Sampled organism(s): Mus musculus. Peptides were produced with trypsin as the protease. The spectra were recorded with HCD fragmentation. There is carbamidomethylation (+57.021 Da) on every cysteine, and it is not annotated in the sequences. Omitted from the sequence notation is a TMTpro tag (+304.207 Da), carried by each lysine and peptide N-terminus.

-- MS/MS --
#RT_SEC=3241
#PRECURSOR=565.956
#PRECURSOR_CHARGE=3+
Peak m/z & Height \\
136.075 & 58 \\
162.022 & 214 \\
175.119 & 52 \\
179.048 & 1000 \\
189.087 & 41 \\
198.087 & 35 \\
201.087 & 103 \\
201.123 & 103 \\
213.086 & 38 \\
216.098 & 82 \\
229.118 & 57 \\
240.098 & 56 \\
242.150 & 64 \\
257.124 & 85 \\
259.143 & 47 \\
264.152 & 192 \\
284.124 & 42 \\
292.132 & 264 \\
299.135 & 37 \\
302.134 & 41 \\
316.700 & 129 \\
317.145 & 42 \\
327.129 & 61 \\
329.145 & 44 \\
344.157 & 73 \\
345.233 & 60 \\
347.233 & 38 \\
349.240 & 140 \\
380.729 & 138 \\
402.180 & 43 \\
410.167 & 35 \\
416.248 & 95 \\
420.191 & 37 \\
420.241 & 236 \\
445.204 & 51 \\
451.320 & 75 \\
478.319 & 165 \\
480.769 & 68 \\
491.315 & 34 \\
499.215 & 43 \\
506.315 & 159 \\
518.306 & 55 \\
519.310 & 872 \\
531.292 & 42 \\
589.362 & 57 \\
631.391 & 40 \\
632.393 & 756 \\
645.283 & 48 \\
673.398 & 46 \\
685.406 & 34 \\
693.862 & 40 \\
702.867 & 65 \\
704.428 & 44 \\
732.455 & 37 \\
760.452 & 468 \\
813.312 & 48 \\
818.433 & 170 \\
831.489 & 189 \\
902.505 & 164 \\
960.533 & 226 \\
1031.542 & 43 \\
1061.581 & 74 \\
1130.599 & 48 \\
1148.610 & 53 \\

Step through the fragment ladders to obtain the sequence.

The neutral mass calculated from the precursor m/z 565.956 and charge 3+ is 1694.846 Da.

y series (read from the C-terminus; start 19.018, water plus a proton):
y1 179.048: +160.030 = C(+57.02)
y2 292.132: +113.084 = L/I
y3 420.191: +128.059 = Q
From the final y ion to the whole peptide (MH+): 1275.66 = an open gap

b series read N-terminus first; origin at a proton (1.007):
b1 420.241: +419.234 = D with the terminal +304.21
b2 519.310: +99.069 = V
b3 632.393: +113.083 = L/I
b4 760.452: +128.059 = Q
b5 831.489: +71.037 = A
b6 960.533: +129.044 = E
b7 1061.581: +101.048 = T
b8 1148.610: +87.029 = S

Between the cleavages of b 1148.610 and y 420.191, by the precursor mass: 128.06 = Q

The matching sequence is DVLQAETSQQLC, which has a calculated mass of 1694.847 Da. The ladders do not distinguish L from I.

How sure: confident
Fragment annotation:
179.048 y1
189.087 internal TS
198.087 internal SQ-H2O
201.087 internal AE
216.098 internal SQ
242.150 internal LQ
257.124 internal QQ
284.124 internal AET-H2O
292.132 y2
299.135 internal TSQ-H2O
302.134 internal AET
317.145 internal TSQ
329.145 internal QAE
344.157 internal SQQ
402.180 y3-H2O
420.191 y3
420.241 b1
445.204 internal TSQQ
491.315 a2
519.310 b2
632.393 b3
732.455 a4
760.452 b4
831.489 b5
960.533 b6
1061.581 b7
1130.599 b8-H2O
1148.610 b8